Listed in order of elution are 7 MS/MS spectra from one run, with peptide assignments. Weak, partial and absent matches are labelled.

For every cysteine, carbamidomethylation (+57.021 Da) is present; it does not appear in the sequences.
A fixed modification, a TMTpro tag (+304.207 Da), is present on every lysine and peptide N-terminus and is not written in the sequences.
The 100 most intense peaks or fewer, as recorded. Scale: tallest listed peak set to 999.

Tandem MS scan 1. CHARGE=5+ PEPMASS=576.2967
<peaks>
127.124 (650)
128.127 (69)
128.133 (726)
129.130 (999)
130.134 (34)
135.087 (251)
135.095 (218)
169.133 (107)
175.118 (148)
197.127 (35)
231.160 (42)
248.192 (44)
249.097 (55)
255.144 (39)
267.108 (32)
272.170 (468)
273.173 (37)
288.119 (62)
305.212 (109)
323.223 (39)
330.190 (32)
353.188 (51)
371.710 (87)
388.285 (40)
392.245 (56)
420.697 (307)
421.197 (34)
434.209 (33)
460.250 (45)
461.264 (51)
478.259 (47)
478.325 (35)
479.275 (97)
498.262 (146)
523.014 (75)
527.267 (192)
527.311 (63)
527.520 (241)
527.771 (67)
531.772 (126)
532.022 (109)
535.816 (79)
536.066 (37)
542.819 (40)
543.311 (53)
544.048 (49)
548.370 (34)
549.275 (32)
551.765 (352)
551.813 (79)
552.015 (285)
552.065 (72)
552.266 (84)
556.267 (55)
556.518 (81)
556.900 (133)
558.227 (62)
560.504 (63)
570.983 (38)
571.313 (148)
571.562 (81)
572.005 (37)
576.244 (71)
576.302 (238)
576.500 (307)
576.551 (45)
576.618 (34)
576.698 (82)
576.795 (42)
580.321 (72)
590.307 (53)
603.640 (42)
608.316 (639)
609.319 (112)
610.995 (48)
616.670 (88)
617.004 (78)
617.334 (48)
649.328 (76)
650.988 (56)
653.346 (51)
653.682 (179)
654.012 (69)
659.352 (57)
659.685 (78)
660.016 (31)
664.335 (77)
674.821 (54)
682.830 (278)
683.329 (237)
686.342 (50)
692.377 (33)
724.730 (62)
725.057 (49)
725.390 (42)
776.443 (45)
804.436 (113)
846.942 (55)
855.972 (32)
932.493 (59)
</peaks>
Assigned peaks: 175.12 is y1, 272.17 is y2, 498.26 is y4, 603.64 is y12+++, 649.33 is y13+++, 392.25 is b1, 479.28 is b2, 608.32 is b3, 804.44 is b5, 932.49 is b6, 255.14 is y2-NH3, 664.34 is y6-H3PO4, 855.97 is y12-H3PO4++, 461.26 is b2-H2O, 590.31 is b3-H2O, 580.32 is a3, 776.44 is a5, 305.21 is tag ion, 127.12 is reporter ion, 128.13 is reporter ion, 128.13 is reporter ion, 129.13 is reporter ion, 130.13 is reporter ion, 273.17 is y2 isotope, 609.32 is b3 isotope
Possible sequences:
#1 SSEPVQHEESIRKPS[+79.9663]PEPR - 0.95

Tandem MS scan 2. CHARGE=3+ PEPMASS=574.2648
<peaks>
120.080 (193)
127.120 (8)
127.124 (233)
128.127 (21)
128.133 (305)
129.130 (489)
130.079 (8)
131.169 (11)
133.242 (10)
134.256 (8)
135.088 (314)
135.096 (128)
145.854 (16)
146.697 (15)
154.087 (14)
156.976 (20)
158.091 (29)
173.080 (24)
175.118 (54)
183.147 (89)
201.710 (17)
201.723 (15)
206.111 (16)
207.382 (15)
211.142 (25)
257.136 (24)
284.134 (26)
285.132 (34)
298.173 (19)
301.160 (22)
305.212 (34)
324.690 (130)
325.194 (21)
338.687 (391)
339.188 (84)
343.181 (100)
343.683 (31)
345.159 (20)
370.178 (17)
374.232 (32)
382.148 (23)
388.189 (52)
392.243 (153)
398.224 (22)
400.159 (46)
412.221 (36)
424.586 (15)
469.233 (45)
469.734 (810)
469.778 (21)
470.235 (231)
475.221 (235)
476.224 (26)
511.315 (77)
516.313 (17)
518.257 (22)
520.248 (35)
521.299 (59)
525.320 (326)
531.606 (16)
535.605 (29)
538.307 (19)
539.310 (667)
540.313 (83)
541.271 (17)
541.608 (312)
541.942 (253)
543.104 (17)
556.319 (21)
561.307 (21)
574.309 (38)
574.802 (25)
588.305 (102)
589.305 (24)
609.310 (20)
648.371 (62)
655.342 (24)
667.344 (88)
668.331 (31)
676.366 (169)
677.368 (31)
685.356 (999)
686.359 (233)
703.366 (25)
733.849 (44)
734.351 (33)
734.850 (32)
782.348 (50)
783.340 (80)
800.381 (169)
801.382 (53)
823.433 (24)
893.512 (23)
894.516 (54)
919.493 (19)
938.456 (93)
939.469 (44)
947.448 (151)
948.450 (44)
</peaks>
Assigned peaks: 175.12 is y1, 783.34 is y7, 392.24 is b1, 539.31 is b2, 676.37 is b3, 338.69 is b3++, 823.43 is b4, 412.22 is b4++, 938.46 is b5, 469.73 is b5++, 518.26 is b6++, 158.09 is y1-NH3, 301.16 is y3-H3PO4, 388.19 is y4-H3PO4, 475.22 is y5-H3PO4, 588.31 is y6-H3PO4, 685.36 is y7-H3PO4, 343.18 is y7-H3PO4++, 800.38 is y8-H3PO4, 947.45 is y9-H3PO4, 521.30 is b2-H2O, 609.31 is b8-H2O++, 511.32 is a2, 648.37 is a3, 541.61 is parent-H3PO4+++, 183.15 is int. PL-CO, 211.14 is int. PL, 257.14 is int. FH-CO, 285.13 is int. FH, 298.17 is int. PLS, 400.16 is int. HFD, 120.08 is imm(F), 305.21 is tag ion, 127.12 is reporter ion, 127.12 is reporter ion, 128.13 is reporter ion, 128.13 is reporter ion, 129.13 is reporter ion, 339.19 is b3++ isotope, 343.68 is y7-H3PO4++ isotope, 470.24 is b5++ isotope, 476.22 is y5-H3PO4 isotope, 540.31 is b2 isotope, 541.94 is parent-H3PO4+++ isotope, 589.31 is y6-H3PO4 isotope, 677.37 is b3 isotope, 686.36 is y7-H3PO4 isotope, 801.38 is y8-H3PO4 isotope, 948.45 is y9-H3PO4 isotope
Possible sequences:
#1 SFHFDPLSSGS[+79.9663]R - 0.60
#2 SFHFDPLSS[+79.9663]GSR - 0.25
#3 SFHFDPLS[+79.9663]SGSR - 0.15
Positional isomers that this scan does not fully resolve.

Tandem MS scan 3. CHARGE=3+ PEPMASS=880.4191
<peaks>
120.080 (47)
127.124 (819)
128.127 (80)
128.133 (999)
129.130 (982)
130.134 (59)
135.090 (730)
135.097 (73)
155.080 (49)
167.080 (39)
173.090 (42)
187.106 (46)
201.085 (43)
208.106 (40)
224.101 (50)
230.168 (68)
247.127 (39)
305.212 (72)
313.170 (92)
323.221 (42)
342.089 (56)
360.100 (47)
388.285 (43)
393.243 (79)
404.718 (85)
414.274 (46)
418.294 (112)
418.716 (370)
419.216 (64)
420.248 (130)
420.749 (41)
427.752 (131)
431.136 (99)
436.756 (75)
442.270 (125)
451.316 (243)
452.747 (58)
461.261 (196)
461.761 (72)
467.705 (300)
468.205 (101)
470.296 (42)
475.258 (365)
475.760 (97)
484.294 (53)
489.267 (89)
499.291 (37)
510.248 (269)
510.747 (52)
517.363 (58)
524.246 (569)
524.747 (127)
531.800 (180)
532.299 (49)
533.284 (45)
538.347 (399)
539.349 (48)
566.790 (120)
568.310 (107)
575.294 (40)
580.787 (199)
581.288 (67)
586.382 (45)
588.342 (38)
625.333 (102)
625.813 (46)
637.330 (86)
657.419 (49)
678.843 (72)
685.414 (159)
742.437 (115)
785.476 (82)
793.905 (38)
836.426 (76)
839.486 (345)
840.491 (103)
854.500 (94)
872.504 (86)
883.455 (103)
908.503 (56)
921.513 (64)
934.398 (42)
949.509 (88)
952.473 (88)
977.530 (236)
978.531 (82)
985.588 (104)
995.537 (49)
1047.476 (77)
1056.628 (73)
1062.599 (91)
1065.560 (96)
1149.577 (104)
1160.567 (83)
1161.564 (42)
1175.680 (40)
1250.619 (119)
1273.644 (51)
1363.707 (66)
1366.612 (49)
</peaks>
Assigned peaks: 451.32 is y1, 538.35 is y2, 685.41 is y3, 742.44 is y4, 839.49 is y5, 420.25 is y5++, 1366.61 is y10, 442.27 is b1, 499.29 is b2, 934.40 is b6, 467.71 is b6++, 1047.48 is b7, 524.25 is b7++, 1160.57 is b8, 580.79 is b8++, 1273.64 is b9, 637.33 is b9++, 908.50 is y6-H3PO4, 995.54 is y7-H3PO4, 568.31 is b3-H3PO4, 625.33 is b4-H3PO4, 313.17 is b4-H3PO4++, 836.43 is b6-H3PO4, 418.72 is b6-H3PO4++, 949.51 is b7-H3PO4, 475.26 is b7-H3PO4++, 1062.60 is b8-H3PO4, 531.80 is b8-H3PO4++, 1175.68 is b9-H3PO4, 588.34 is b9-H3PO4++, 678.84 is b10-H2O++, 414.27 is a1, 155.08 is int. GP, 120.08 is imm(F), 305.21 is tag ion, 127.12 is reporter ion, 128.13 is reporter ion, 128.13 is reporter ion, 129.13 is reporter ion, 130.13 is reporter ion, 419.22 is b6-H3PO4++ isotope, 420.75 is y5++ isotope, 468.21 is b6++ isotope, 475.76 is b7-H3PO4++ isotope, 524.75 is b7++ isotope, 532.30 is b8-H3PO4++ isotope, 539.35 is y2 isotope, 581.29 is b8++ isotope, 840.49 is y5 isotope, 1161.56 is b8 isotope
Possible sequences:
#1 HGS[+79.9663]GPNIILTGDSS[+79.9663]PGFSK - 0.90
#2 HGS[+79.9663]GPNIILTGDS[+79.9663]SPGFSK - 0.05
Positional isomers that this scan does not fully resolve.

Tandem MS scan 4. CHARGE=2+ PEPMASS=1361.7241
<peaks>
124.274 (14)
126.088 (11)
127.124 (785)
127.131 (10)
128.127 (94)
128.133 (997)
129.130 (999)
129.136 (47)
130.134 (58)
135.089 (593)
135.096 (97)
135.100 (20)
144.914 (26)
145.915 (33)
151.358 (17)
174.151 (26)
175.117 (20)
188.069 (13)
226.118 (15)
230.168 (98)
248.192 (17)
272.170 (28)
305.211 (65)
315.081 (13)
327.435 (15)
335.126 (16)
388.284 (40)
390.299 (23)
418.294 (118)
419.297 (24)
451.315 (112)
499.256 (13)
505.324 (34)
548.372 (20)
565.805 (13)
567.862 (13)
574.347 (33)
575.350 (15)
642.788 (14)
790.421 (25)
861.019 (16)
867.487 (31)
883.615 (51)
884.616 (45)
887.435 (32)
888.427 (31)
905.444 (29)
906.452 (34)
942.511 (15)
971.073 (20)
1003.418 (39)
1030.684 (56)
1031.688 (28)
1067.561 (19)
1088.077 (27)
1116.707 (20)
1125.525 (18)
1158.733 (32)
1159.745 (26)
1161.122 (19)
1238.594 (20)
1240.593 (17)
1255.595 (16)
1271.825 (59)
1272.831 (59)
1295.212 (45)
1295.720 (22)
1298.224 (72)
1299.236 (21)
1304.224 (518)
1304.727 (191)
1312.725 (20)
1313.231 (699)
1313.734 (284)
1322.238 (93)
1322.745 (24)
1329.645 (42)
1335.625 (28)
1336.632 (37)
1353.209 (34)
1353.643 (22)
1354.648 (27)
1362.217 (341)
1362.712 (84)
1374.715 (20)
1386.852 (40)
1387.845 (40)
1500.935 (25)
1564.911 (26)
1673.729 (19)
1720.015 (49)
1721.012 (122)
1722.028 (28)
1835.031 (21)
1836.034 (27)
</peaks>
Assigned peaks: 451.32 is y1, 883.62 is y2, 1030.68 is y3, 1158.73 is y4, 1271.83 is y5, 1386.85 is y6, 1720.02 is y9, 1835.03 is y10, 418.29 is b1, 505.32 is b2, 1003.42 is b6, 574.35 is b3-H3PO4, 790.42 is b5-H3PO4, 905.44 is b6-H3PO4, 1125.53 is b8-H3PO4, 1238.59 is b9-H3PO4, 1353.64 is b10-H3PO4, 390.30 is a1, 1312.73 is parent-H3PO4++, 1353.21 is parent-NH3++, 305.21 is tag ion, 127.12 is reporter ion, 127.13 is reporter ion, 128.13 is reporter ion, 128.13 is reporter ion, 129.13 is reporter ion, 129.14 is reporter ion, 130.13 is reporter ion, 419.30 is b1 isotope, 575.35 is b3-H3PO4 isotope, 884.62 is y2 isotope, 1031.69 is y3 isotope, 1159.75 is y4 isotope, 1272.83 is y5 isotope, 1354.65 is b10-H3PO4 isotope, 1387.85 is y6 isotope, 1836.03 is y10 isotope
Possible sequences:
#1 LSS[+79.9663]TDDGYIDLQFKK - 0.75
#2 LSST[+79.9663]DDGYIDLQFKK - 0.20
Positional isomers that this scan does not fully resolve.

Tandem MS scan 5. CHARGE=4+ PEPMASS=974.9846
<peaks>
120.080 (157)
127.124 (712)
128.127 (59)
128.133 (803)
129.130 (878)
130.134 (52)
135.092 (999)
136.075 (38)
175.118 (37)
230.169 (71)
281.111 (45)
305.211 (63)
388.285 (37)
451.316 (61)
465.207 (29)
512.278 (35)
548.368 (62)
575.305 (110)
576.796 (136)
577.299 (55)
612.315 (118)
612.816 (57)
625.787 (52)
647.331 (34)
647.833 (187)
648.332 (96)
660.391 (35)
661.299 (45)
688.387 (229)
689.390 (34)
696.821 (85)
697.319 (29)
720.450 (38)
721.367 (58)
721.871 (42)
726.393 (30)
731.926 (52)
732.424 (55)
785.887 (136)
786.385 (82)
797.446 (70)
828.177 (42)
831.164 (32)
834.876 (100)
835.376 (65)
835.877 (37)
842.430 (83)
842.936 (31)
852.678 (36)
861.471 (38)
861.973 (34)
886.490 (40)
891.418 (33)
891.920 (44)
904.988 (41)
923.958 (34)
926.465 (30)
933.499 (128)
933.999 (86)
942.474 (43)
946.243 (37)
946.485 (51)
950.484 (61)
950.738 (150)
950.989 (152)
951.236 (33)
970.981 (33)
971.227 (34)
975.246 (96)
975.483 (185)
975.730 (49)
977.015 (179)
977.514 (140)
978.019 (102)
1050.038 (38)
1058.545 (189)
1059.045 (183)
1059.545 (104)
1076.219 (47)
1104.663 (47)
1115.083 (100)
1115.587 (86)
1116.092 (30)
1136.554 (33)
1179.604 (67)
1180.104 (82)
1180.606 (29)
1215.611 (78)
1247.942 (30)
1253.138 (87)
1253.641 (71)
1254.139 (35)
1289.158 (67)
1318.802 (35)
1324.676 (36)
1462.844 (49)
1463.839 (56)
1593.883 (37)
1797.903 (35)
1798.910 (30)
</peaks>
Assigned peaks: 451.32 is y1, 548.37 is y2, 1104.66 is y7, 1318.80 is y9, 1462.84 is y11, 731.93 is y11++, 1593.88 is y12, 797.45 is y12++, 861.47 is y13++, 904.99 is y14++, 933.50 is y15++, 977.02 is y16++, 1058.55 is y17++, 1115.08 is y18++, 1179.60 is y19++, 1253.14 is y20++, 625.79 is b8++, 661.30 is b9++, 696.82 is b10++, 834.88 is b12++, 891.42 is b13++, 1050.04 is y17-NH3++, 575.31 is b3-H3PO4, 688.39 is b4-H3PO4, 886.49 is b6-H3PO4, 512.28 is b7-H3PO4++, 576.80 is b8-H3PO4++, 612.32 is b9-H3PO4++, 647.83 is b10-H3PO4++, 721.37 is b11-H3PO4++, 785.89 is b12-H3PO4++, 842.43 is b13-H3PO4++, 923.96 is b14-H3PO4++, 950.48 is parent-H3PO4++++, 465.21 is int. PTHE, 120.08 is imm(F), 136.08 is imm(Y), 305.21 is tag ion, 127.12 is reporter ion, 128.13 is reporter ion, 128.13 is reporter ion, 129.13 is reporter ion, 130.13 is reporter ion, 577.30 is b8-H3PO4++ isotope, 612.82 is b9-H3PO4++ isotope, 648.33 is b10-H3PO4++ isotope, 689.39 is b4-H3PO4 isotope, 697.32 is b10++ isotope, 721.87 is b11-H3PO4++ isotope, 732.42 is y11++ isotope, 786.39 is b12-H3PO4++ isotope, 835.38 is b12++ isotope, 835.88 is b12++ 2nd isotope, 842.94 is b13-H3PO4++ isotope, 861.97 is y13++ isotope, 891.92 is b13++ isotope, 934.00 is y15++ isotope, 950.74 is parent-H3PO4++++ isotope, 950.99 is parent-H3PO4++++ 2nd isotope, 951.24 is parent-H3PO4++++ 3rd isotope, 977.51 is y16++ isotope, 978.02 is y16++ 2nd isotope, 1059.05 is y17++ isotope, 1059.55 is y17++ 2nd isotope, 1115.59 is y18++ isotope, 1116.09 is y18++ 2nd isotope, 1180.10 is y19++ isotope, 1180.61 is y19++ 2nd isotope, 1253.64 is y20++ isotope, 1254.14 is y20++ 2nd isotope, 1463.84 is y11 isotope
Possible sequences:
#1 SNS[+79.9663]IPTHEAAFELYSGSQMGSTLSLAERPK - 0.75
#2 S[+79.9663]NSIPTHEAAFELYSGSQMGSTLSLAERPK - 0.25
Positional isomers that this scan does not fully resolve.

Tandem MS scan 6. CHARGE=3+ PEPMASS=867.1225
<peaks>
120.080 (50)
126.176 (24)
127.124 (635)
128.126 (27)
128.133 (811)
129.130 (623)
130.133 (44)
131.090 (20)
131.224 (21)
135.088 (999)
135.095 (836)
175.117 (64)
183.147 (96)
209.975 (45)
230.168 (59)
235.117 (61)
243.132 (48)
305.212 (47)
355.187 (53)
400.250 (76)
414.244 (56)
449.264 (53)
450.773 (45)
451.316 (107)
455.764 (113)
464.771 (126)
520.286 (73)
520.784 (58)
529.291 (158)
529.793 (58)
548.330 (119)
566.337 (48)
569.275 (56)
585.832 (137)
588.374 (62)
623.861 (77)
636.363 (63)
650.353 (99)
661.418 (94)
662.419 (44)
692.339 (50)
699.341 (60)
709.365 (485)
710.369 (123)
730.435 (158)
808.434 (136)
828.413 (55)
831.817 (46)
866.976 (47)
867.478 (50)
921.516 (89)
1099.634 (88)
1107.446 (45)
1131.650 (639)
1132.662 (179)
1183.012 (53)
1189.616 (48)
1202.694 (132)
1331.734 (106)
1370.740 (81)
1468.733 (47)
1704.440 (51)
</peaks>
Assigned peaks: 175.12 is y1, 709.37 is y6, 355.19 is y6++, 808.43 is y7, 921.52 is y8, 1131.65 is y10, 566.34 is y10++, 1202.69 is y11, 1331.73 is y12, 449.26 is b2, 548.33 is b3, 661.42 is b4, 828.41 is b5, 1468.73 is b11, 692.34 is y6-NH3, 730.44 is b5-H3PO4, 1370.74 is b11-H3PO4, 235.12 is int. PH, 243.13 is int. EL, 305.21 is tag ion, 127.12 is reporter ion, 128.13 is reporter ion, 128.13 is reporter ion, 129.13 is reporter ion, 130.13 is reporter ion, 662.42 is b4 isotope, 710.37 is y6 isotope, 1132.66 is y10 isotope
Possible sequences:
#1 GSVIS[+79.9663]PTELEAPILVPHTAQR - 0.99

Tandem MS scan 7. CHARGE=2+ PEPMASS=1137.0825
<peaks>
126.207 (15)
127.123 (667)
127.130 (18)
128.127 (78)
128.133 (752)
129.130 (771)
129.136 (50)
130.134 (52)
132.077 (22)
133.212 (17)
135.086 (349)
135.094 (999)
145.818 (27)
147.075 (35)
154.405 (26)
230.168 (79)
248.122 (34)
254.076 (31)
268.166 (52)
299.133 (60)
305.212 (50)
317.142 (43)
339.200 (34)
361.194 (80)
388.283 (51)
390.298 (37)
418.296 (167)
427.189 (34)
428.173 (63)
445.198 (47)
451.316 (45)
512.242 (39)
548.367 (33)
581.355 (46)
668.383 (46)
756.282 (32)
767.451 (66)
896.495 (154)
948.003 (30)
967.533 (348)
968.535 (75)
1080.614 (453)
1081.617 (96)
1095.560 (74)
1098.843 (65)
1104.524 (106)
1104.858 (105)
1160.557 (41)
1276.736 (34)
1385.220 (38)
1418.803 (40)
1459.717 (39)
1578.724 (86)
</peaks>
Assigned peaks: 147.08 is y1, 248.12 is y2, 756.28 is y6, 418.30 is b1, 581.36 is b2, 668.38 is b3, 767.45 is b4, 896.50 is b5, 967.53 is b6, 1080.61 is b7, 1276.74 is b9, 1418.80 is b11, 317.14 is y3-H3PO4, 445.20 is y4-H3PO4, 1095.56 is y11-H3PO4, 390.30 is a1, 339.20 is int. PVAA, 305.21 is tag ion, 127.12 is reporter ion, 127.13 is reporter ion, 128.13 is reporter ion, 128.13 is reporter ion, 129.13 is reporter ion, 129.14 is reporter ion, 130.13 is reporter ion, 968.54 is b6 isotope, 1081.62 is b7 isotope
Possible sequences:
#1 IYSVEALPVAAVNVQS[+79.9663]TQ - 0.95
#2 IYSVEALPVAAVNVQST[+79.9663]Q - 0.05
Positional isomers that this scan does not fully resolve.

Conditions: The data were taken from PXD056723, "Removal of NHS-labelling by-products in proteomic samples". Organisms in this study: Homo sapiens and Bos taurus. Protease: trypsin. Data were collected with HCD fragmentation on Orbitrap Ascend.